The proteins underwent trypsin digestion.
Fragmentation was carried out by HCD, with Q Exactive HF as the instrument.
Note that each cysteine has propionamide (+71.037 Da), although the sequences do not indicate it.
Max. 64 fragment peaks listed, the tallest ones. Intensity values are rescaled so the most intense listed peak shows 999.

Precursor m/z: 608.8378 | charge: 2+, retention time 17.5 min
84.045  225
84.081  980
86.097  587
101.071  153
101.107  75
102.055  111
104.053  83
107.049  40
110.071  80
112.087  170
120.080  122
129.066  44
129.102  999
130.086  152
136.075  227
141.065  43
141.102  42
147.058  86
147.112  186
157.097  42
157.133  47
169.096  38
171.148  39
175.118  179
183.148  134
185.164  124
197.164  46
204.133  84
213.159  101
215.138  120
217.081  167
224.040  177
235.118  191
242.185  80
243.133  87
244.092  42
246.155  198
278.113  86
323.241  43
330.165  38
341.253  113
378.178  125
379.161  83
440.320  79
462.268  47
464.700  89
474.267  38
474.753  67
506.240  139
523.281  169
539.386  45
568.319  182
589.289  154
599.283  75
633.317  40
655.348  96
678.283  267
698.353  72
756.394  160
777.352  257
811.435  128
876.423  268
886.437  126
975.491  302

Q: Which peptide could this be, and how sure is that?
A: KLVVVGDGACGK (prob. 0.99)

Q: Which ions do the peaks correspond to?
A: immonium K-NH3 at 84.081 | immonium L/I at 86.097 | a1 at 101.107 | y1-H2O at 129.102 | y1-NH3 at 130.086 | y1 at 147.112 | y2 at 204.133 | b2 at 242.185 | internal-DGA at 244.092 | b3-H2O at 323.241 | b3 at 341.253 | y3 at 378.178 | b4 at 440.320 | y5 at 506.240 | b5 at 539.386 | y7 at 678.283 | y8 at 777.352 | y9 at 876.423 | y10 at 975.491
Likely interfering peptide: TDLETSPGAAPR [z=2] - y1 at 175.118 | b2 at 217.081 | b3 at 330.165 | y6 at 568.319 | y7 at 655.348 | y8 at 756.394